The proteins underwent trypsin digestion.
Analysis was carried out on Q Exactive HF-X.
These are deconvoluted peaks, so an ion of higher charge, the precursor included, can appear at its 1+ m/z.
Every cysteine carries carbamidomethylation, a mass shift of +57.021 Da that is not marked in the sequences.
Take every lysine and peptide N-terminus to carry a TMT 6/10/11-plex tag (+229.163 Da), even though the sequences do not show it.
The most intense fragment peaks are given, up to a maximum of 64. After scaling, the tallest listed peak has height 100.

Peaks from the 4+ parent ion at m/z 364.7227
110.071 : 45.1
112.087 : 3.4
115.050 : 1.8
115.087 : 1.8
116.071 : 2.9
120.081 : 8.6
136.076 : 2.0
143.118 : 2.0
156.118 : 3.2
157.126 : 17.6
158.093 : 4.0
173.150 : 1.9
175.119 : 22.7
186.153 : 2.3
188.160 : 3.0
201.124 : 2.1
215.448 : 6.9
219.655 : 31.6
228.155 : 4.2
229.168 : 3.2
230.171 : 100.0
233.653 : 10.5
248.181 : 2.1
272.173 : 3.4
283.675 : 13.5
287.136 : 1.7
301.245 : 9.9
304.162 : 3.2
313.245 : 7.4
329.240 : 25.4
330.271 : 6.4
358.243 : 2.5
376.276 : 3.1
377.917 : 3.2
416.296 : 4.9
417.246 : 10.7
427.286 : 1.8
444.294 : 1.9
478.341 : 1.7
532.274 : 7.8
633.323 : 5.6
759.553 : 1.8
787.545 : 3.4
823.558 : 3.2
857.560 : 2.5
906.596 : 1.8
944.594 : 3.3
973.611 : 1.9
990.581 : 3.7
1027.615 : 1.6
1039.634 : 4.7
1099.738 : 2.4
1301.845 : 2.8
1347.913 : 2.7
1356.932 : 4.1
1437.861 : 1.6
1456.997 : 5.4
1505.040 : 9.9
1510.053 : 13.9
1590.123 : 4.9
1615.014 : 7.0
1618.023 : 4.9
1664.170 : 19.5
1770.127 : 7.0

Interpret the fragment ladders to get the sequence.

Precursor neutral mass is 1454.862 Da (m/z 364.7227, charge state 4+).

y fragments, read from the C-terminus, starting with one water and one proton (19.018):
y1 175.119: +156.101 = R
y2 304.162: +129.043 = E
y3 417.246: +113.084 = L/I
y4 532.274: +115.028 = D
y5 633.323: +101.049 = T
y6 990.581: +357.258 = K(+229.16)
Intact peptide (MH+) less the final y ion: 465.29 = maybe H + V, after taking off the terminal +229.16; order not shown

The b series goes from the N-terminus, and its starting value is a proton (1.007):
b1 329.240: +328.233 = V with the terminal +229.16
b3 823.558: +494.318 = maybe H + K(+229.16); order not shown
b5 1039.634: +216.076 = maybe D + T, or E + S; order not shown
Last b -> MH+ - H2O (whole peptide): 398.22 = a stretch that the mass alone does not identify

Given the precursor mass, the b ion at 329.240 and the y ion at 990.581 break bonds that are 137.06 apart: H

For the matched peptide, VHKTDLER, the calculated mass is 1454.861 Da. Caveat: nothing in these steps tells L from I.

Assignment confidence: confident
Marked peaks: 175.12 [y1] | 304.16 [y2] | 417.25 [y3] | 532.27 [y4] | 633.32 [y5] | 990.58 [y6] | 329.24 [b1] | 233.65 [b2++] | 823.56 [b3] | 1039.63 [b5] | 158.09 [y1-NH3] | 287.14 [y2-NH3] | 906.60 [b4-H2O] | 301.25 [a1] | 110.07 [imm(H)] | 112.09 [imm(R-NH3)] | 230.17 [intact tag]